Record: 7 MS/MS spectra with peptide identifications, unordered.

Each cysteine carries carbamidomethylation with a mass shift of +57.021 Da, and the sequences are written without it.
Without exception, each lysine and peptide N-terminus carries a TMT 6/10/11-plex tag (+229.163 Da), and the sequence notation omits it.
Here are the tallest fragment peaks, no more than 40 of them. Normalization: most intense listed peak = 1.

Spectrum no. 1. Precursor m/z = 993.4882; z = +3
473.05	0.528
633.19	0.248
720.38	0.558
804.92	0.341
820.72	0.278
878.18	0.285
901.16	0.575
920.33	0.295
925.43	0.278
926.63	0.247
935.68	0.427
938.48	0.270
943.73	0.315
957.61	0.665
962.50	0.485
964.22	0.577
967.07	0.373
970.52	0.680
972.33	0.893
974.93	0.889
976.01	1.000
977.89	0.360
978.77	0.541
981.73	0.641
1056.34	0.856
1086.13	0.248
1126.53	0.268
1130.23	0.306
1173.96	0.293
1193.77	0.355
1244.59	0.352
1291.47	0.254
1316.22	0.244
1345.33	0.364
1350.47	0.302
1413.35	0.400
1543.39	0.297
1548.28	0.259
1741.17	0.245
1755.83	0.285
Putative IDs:
#1 EVDDVLGGAAAWENVDSTAESCPK, 0.90
Precursor error: +1.6 ppm | Residues the ladder does not order: E1-G7, G8-V15, S17-T18, A19-E20, P23-K24
Annotation:
473.05 → y2
633.19 → y3
720.38 → y4
878.18 → b15^2
920.33 → y6
935.68 → b16^2
938.48 → y15-H2O^2
957.61 → b7
970.52 → b17-H2O^2
1056.34 → b19-H2O^2
1130.23 → b20^2
1173.96 → b21^2
1244.59 → b22-H2O^2
1755.83 → b15

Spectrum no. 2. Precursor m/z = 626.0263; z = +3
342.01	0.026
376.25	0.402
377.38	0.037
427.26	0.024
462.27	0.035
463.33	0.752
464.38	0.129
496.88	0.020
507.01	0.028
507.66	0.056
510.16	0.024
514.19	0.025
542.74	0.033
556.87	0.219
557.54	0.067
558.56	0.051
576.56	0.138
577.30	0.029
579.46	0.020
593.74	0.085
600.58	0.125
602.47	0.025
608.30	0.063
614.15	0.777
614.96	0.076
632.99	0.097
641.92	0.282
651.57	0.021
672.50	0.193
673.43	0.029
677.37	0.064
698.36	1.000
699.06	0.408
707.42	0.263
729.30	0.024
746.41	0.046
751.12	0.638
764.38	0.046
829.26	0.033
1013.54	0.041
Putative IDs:
#1 DTLLPDEVSTLSK, 0.99
Precursor error: -1.9 ppm | Residues the ladder does not order: D1-L4, P5-E7
Annotation:
376.25 → y1
377.38 → y1 isotope
463.33 → y2
464.38 → y2 isotope
556.87 → b8^2
576.56 → y3
593.74 → y9-H2O^2
600.58 → b9^2
641.92 → b10-H2O^2
672.50 → b4
673.43 → b4 isotope
677.37 → y4
698.36 → b11-H2O^2
746.41 → y5-H2O
751.12 → b12^2
764.38 → y5
1013.54 → b7

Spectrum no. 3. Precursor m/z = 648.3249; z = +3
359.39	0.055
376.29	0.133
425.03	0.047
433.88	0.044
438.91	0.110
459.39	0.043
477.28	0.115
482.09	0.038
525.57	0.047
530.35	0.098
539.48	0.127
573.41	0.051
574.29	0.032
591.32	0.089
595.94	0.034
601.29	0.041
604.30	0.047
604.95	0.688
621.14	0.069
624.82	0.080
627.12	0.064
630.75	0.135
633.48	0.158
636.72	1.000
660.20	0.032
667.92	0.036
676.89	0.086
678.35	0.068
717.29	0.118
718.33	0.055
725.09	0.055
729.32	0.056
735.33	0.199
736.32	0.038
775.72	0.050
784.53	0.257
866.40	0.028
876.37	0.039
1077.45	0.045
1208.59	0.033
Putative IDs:
#1 EEIQM(+15.99)SNMGSNTK, 0.99
Precursor error: -0.7 ppm | Residues the ladder does not order: E1-I3, S6-N7
Annotation:
376.29 → y1
433.88 → y6^2
438.91 → b5^2
477.28 → y2
530.35 → b7-H2O^2
539.48 → b7^2
591.32 → y3
601.29 → b3
604.95 → b8^2
633.48 → b9^2
667.92 → b10-H2O^2
676.89 → b10^2
678.35 → y4
717.29 → y5-H2O
729.32 → b4
735.33 → y5
736.32 → y5 isotope
784.53 → b12^2
866.40 → y6
876.37 → b5
1077.45 → b7
1208.59 → b8

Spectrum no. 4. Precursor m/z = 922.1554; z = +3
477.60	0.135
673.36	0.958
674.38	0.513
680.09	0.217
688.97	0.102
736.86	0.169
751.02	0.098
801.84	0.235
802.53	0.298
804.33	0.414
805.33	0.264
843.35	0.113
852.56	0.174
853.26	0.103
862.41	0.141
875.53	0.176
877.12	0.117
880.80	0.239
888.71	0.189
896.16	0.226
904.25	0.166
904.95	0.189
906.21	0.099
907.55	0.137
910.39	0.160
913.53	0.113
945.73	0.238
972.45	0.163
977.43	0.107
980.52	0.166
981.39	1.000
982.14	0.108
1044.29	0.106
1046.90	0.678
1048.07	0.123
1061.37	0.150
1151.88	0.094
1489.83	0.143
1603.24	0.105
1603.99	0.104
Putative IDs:
#1 VLEGNTMADESLITGEAMPVTK, 0.90
Precursor error: +0.1 ppm | Residues the ladder does not order: V1-T6, A8-S11, P19-K22
Annotation:
673.36 → y4
674.38 → y4 isotope
688.97 → b11^2
801.84 → b13^2
804.33 → y5
805.33 → y5 isotope
843.35 → b6
852.56 → b14^2
875.53 → y6
880.80 → b15^2
896.16 → y15^2
945.73 → b16^2
981.39 → b17^2
1046.90 → b18^2
1061.37 → y8
1489.83 → b12

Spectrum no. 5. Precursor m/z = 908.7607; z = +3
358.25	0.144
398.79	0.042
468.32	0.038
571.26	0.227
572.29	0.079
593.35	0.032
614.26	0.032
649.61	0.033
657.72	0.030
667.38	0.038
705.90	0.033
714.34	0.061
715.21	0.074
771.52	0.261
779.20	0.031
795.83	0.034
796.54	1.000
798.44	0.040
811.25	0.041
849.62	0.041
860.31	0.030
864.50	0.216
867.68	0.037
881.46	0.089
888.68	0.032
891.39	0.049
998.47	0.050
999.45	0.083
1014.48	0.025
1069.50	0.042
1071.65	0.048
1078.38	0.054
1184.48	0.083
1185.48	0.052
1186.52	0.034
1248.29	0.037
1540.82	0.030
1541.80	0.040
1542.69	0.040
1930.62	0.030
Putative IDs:
#1 QPPDSGPMCDLLWSDPQPQNGR, 0.90
Precursor error: -1.2 ppm | Residues the ladder does not order: P2-D4, S5-L11, S14-D15, P16-Q17, P18-R22
Annotation:
358.25 → b1
398.79 → y7^2
571.26 → y5
572.29 → y5 isotope
649.61 → y11^2
667.38 → b4
714.34 → b11^2
796.54 → y7
891.39 → b7-NH3
998.47 → y9
1184.48 → y10
1185.48 → y10 isotope
1540.82 → b12

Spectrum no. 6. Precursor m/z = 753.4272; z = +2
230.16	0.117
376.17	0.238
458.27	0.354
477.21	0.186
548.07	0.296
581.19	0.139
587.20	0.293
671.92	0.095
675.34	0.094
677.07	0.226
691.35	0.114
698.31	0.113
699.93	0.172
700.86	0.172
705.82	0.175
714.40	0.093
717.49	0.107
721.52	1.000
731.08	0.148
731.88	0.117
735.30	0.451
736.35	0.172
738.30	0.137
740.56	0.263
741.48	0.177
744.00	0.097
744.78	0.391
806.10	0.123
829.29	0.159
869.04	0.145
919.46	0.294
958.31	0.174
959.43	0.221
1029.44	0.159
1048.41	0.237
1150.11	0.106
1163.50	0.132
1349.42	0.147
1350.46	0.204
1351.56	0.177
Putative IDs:
#1 LDELEEATK, 0.99
Precursor error: +0.5 ppm | Residues the ladder does not order: L4-E5
Annotation:
376.17 → y1
458.27 → b2
477.21 → y2
587.20 → b3
744.78 → precursor-H2O^2
829.29 → b5
919.46 → y6
958.31 → b6
1029.44 → b7
1048.41 → y7
1163.50 → y8

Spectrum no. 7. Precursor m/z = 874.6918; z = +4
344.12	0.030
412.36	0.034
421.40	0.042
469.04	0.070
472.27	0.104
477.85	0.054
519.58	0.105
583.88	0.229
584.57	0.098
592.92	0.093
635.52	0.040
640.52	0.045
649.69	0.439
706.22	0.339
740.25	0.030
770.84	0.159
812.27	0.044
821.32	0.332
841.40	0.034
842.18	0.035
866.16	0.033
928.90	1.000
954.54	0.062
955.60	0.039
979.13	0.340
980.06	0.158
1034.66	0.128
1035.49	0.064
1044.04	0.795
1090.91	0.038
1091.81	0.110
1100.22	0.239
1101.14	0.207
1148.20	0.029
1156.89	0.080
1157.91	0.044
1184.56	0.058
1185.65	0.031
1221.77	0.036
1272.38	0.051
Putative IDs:
#1 NQPGNTLTEILETPATAQQEVDHATDMVSR, 0.90
Precursor error: +6.6 ppm | Residues the ladder does not order: N1-Q2, P3-N5, T8-E9, P14-R30
Annotation:
472.27 → b2
592.92 → b9^2
649.69 → b10^2
706.22 → b11^2
740.25 → b5
841.40 → b6
928.90 → y17^2
954.54 → b7
979.13 → y18^2
1034.66 → y19-H2O^2
1100.22 → y20^2
1156.89 → y21^2
1184.56 → b9
1185.65 → b9 isotope

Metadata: The origin of the sample is Homo sapiens. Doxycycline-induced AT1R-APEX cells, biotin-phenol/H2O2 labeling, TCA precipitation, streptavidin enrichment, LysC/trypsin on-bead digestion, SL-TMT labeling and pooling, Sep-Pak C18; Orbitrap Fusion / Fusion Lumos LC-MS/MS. The digestion used trypsin. The data were collected using CID fragmentation. Fragments were measured at unit resolution, so match them within 0.5 m/z.